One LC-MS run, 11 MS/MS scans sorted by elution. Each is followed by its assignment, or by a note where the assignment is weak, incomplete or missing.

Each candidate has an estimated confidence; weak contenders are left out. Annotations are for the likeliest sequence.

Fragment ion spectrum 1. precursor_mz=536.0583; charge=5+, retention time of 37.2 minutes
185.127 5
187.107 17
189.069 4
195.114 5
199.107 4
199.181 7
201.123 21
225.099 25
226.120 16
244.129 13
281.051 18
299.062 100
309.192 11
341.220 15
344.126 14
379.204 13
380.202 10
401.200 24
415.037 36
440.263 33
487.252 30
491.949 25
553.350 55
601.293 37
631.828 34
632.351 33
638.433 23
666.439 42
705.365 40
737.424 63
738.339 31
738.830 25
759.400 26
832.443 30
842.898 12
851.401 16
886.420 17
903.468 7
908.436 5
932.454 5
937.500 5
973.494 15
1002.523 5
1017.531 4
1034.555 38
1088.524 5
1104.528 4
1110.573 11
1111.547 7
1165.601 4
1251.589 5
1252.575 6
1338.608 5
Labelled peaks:
- 759.400: y8
- 380.202: y8++
- 973.494: y10 +DV
- 487.252: y10++
- 1104.528: y11 +M
- 601.293: y12++ +P
- 401.200: y12+++
- 225.099: b2 +HS
- 1017.531: b8
- 738.339: b12++
- 201.123: y2-NH3
- 344.126: internal-PMD
Rank 1: HSYFEKPKVDDEPMDVDKGPGSAK 90%

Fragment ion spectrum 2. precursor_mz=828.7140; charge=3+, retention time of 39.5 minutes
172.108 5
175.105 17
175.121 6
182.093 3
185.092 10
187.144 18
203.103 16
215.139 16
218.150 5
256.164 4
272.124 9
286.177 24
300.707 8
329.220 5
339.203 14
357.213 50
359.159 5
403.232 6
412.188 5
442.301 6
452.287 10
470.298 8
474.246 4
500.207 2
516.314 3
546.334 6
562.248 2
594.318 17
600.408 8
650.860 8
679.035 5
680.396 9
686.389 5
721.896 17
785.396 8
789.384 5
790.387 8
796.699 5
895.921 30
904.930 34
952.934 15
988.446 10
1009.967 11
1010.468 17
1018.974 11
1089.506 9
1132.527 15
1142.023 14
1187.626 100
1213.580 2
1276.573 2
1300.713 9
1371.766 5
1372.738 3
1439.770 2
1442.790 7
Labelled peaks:
- 175.121: y1 +R
- 600.408: y4 +RRL
- 300.707: y4++
- 474.246: y7++ +ECD
- 904.930: y14++
- 1018.974: y16++ +NN
- 203.103: b2 +TT
- 562.248: b6
- 895.921: y14-H2O++
- 1009.967: y16-H2O++
- 1010.468: y16-NH3++
- 1089.506: y18-NH3++
- 1132.527: y19-H2O++
- 185.092: b2-H2O
- 272.124: b3-H2O
- 359.159: b4-H2O
- 1276.573: b12-H2O
- 175.105: a2
Rank 1: TTSSANNPNLMYQDECDRRLR 90%

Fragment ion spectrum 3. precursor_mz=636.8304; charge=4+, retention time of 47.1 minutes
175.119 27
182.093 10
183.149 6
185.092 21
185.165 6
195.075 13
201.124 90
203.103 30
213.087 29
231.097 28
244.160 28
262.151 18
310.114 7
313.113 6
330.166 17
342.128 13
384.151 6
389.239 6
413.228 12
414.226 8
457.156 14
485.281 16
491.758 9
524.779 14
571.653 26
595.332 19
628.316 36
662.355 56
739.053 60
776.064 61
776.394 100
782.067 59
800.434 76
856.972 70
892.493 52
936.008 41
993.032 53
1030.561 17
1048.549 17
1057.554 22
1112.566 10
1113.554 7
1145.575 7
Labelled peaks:
- 175.119: y1 +R
- 244.160: y4++ +VRG
- 800.434: y13++
- 856.972: y14++ +L
- 571.653: y14+++
- 892.493: y15++ +A
- 595.332: y15+++
- 936.008: y16++ +S
- 993.032: y17++ +N
- 662.355: y17+++
- 1057.554: y18++ +E
- 739.053: y19+++ +T
- 782.067: y20+++ +E
- 201.124: b2 +SL
- 330.166: b3 +E
- 1048.549: y18-H2O++
- 203.103: internal-ET-CO
- 213.087: internal-ET-H2O
- 231.097: internal-ET
Rank 1: SLETENSALQLQVTEREEVRGR 90%

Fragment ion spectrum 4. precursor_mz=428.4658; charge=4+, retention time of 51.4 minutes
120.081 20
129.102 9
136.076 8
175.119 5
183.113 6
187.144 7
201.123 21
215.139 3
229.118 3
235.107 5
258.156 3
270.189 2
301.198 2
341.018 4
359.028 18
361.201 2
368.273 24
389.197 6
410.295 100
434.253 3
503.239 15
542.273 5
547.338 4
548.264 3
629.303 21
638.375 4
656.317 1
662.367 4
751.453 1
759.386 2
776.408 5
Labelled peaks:
- 434.253: y3 +MRK
- 547.338: y4 +I
- 662.367: y5 +D
- 776.408: y6 +N
- 548.264: y9++ +GDF
- 258.156: b2 +RT
- 389.197: b3 +M
- 503.239: b4 +N
- 129.102: y1-H2O
- 759.386: y6-NH3
- 656.317: b6-NH3
- 361.201: a3
- 120.081: imm(F)
Rank 1: RTMNLGDFNDIMRK 99%

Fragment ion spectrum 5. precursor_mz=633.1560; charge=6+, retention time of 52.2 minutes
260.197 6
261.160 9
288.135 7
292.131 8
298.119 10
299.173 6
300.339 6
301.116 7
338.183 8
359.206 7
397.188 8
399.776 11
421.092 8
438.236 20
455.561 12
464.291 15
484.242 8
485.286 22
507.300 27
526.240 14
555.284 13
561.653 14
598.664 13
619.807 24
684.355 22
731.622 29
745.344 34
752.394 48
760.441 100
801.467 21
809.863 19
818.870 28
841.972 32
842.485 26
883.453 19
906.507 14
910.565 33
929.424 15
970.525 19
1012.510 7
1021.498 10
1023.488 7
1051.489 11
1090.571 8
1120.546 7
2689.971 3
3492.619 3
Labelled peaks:
- 464.291: y8++
- 760.441: y13++
- 507.300: y13+++
- 841.972: y14++ +Y
- 561.653: y14+++
- 970.525: y16++ +EQ
- 684.355: b7
- 883.453: b9 +AQ
- 438.236: b5-H2O
- 299.173: internal-VAQ
- 301.116: internal-GGAD
Rank 1: TVGPTEVAQVGGADEDGTGLEQYPTEHKPSVIVTRR 60%

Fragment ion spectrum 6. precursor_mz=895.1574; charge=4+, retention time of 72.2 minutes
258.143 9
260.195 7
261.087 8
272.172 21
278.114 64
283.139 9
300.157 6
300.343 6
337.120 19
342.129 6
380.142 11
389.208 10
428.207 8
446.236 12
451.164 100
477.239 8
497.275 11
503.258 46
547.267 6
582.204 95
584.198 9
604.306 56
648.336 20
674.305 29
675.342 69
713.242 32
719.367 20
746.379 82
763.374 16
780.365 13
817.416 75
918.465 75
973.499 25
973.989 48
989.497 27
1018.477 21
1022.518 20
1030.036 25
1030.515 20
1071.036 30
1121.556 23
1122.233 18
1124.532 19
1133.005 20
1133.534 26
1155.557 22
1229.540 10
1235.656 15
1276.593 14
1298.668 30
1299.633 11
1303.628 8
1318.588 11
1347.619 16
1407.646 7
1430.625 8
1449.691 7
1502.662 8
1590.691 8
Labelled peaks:
- 446.236: y4
- 503.258: y5 +G
- 604.306: y6 +T
- 675.342: y7 +A
- 746.379: y8 +A
- 817.416: y9 +A
- 918.465: y10 +T
- 989.497: y11 +A
- 337.120: b2 +[+42.0106]-MY
- 451.164: b3 +N
- 582.204: b4 +M
- 713.242: b5 +M
- 258.143: y2-NH3
- 1124.532: y27-NH3++
- 1229.540: b25-NH3++
- 278.114: internal-YN
- 283.139: internal-GPQ
Rank 1: [+42.0106]-MYNMMETELKPPGPQQASGGGGGGGNATAAATGGNQK 90%

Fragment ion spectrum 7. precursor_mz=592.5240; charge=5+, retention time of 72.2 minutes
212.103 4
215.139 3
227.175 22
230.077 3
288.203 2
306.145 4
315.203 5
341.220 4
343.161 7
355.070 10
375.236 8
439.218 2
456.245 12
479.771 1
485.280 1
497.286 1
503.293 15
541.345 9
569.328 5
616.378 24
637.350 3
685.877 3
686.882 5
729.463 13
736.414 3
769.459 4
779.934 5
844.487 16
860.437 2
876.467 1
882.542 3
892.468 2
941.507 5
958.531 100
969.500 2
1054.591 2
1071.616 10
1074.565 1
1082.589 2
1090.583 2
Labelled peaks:
- 315.203: y3 +PAK
- 637.350: y11++
- 686.882: y12++ +V
- 736.414: y13++ +V
- 779.934: y14++ +S
- 215.139: b2 +LT
- 892.468: b8
- 1090.583: b10 +PT
Rank 1: LTGM[+15.9949]AFRVPTPNVSVVDLTCRLEKPAK 90%
Probably co-isolated: IINDLLQSLR/2 at m/z 592.85, with b2 227.175, y2 288.203, b3 341.220, y3 375.236, b4 456.245, y4 503.293, b5 569.328, y5 616.378, y6 729.463, y7 844.487, y8 958.531, y9 1071.616

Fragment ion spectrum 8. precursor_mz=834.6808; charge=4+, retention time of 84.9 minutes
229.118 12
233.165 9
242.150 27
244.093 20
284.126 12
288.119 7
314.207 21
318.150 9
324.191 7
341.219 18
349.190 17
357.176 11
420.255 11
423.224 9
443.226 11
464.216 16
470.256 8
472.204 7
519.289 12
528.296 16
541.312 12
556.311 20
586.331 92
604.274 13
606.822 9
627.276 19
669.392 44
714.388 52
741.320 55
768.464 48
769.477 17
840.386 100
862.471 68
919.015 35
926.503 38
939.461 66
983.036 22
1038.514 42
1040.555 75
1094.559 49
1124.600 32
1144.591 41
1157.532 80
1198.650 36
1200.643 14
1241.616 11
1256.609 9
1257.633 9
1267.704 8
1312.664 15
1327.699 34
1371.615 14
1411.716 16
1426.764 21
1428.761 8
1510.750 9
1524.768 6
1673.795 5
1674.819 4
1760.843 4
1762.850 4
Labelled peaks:
- 349.190: y3 +MAK
- 464.216: y4 +D
- 627.276: y5 +Y
- 741.320: y6 +N
- 840.386: y7 +V
- 939.461: y8 +V
- 1157.532: y10 +SM
- 1256.609: y11 +V
- 1371.615: y12 +D
- 443.226: b5
- 556.311: b6 +I
- 669.392: b7 +L
- 768.464: b8 +V
- 420.255: b9++ +A
- 528.296: b11++ +TD
- 862.471: b18++
- 919.015: b19++ +I
- 983.036: b20++ +Q
- 1040.555: b21++ +D
- 519.289: b11-H2O++
- 1124.600: b23-H2O++
- 229.118: internal-DI
- 242.150: internal-IQ
- 244.093: internal-QD
- 288.119: internal-ATD
- 318.150: internal-VSM
- 357.176: internal-DIQ
- 472.204: internal-DIQD
Rank 1: AGAKDILVATDVAGRGIDIQDVSMVVNYDMAK 99%

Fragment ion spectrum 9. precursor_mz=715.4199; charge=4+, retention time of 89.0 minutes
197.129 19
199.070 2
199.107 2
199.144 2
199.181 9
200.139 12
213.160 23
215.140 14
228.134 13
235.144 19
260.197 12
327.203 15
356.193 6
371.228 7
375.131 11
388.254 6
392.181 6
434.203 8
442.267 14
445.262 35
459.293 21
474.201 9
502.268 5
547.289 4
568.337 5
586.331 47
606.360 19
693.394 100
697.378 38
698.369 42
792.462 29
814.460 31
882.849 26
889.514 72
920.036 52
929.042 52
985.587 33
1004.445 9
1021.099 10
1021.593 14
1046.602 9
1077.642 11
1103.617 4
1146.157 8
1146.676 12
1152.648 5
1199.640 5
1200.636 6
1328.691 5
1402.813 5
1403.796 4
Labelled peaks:
- 260.197: y2 +LK
- 388.254: y3 +Q
- 459.293: y4 +A
- 606.360: y5 +F
- 693.394: y6 +S
- 792.462: y7 +V
- 889.514: y8 +P
- 445.262: y8++
- 1021.099: y18++
- 1077.642: y19++ +L
- 1146.157: y20++ +H
- 882.849: y23+++ +NLQ
- 213.160: b2 +LV
- 327.203: b3 +N
- 1046.602: b9
- 929.042: b16++
- 985.587: b17++ +L
- 371.228: y3-NH3
- 442.267: y4-NH3
- 920.036: b16-H2O++
- 197.129: internal-PV
- 200.139: internal-NL-CO
- 215.140: internal-TL
- 228.134: internal-NL
- 356.193: internal-NLQ
- 434.203: internal-SFAQ
- 502.268: internal-PVSFA
- 1021.593: y18++ 13C
Rank 1: LVNLQHLDLLNNRLVTLPVSFAQLK 99%

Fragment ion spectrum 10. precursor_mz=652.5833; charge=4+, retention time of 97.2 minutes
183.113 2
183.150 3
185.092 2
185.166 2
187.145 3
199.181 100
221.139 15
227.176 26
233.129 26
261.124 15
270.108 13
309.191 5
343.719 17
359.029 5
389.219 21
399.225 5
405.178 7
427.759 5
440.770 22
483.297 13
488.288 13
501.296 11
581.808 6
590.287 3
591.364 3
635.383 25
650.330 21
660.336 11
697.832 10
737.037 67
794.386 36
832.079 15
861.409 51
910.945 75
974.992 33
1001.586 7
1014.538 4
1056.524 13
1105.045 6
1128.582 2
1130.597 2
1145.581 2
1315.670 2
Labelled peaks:
- 343.719: y5++
- 581.808: y9++
- 697.832: y11++ +CE
- 861.409: y14++ +QQA
- 910.945: y15++ +V
- 974.992: y16++ +K
- 650.330: y16+++
- 1056.524: y17++ +Y
- 1105.045: y18++ +P
- 737.037: y18+++
- 794.386: y20+++ +GD
- 832.079: y21+++ +I
- 227.176: b2 +II
- 399.225: b4 +GD
- 1014.538: y8-NH3
- 1145.581: y9-NH3
- 199.181: a2
- 233.129: internal-PY-CO
- 261.124: internal-PY
- 270.108: internal-GDP
- 389.219: internal-PYK
- 488.288: internal-PYKV
Rank 1: IIGDPYKVQQACEMVMDILRER 90%

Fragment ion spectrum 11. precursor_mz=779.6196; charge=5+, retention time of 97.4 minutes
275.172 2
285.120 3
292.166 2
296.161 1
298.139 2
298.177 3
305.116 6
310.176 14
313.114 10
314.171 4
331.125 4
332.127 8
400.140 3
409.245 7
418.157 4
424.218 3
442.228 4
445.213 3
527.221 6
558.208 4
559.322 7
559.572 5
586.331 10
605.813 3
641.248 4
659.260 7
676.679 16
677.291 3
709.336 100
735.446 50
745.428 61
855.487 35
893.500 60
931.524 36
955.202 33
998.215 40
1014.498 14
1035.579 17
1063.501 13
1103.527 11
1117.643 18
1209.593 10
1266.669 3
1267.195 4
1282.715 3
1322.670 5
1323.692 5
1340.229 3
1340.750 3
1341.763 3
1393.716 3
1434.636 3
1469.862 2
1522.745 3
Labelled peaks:
- 310.176: y2 +YK
- 409.245: y3 +V
- 735.446: y12++
- 1117.643: y19++
- 745.428: y19+++
- 893.500: y23+++
- 1035.579: y27+++
- 331.125: b4
- 418.157: b5 +S
- 1103.527: b12
- 1434.636: b15 +LDC
- 292.166: y2-H2O
- 313.114: b4-H2O
- 659.260: b8-H2O
- 296.161: internal-PPT
- 314.171: internal-LEA
- 332.127: internal-LDC
- 442.228: internal-PTDK
- 445.213: internal-LDCI
Rank 1: DGSASGTTLLEALDCILPPTRPTDKPLRLPLQDVYK 90%

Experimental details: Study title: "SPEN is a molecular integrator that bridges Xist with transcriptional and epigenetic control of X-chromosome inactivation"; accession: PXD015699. The sample was obtained from Mus musculus. The sample: material: nuclear extract; extract: GFP-trap immunoprecipitate. The sample was digested using trypsin. Spectra from Q Exactive HF-X, fragmentation method HCD.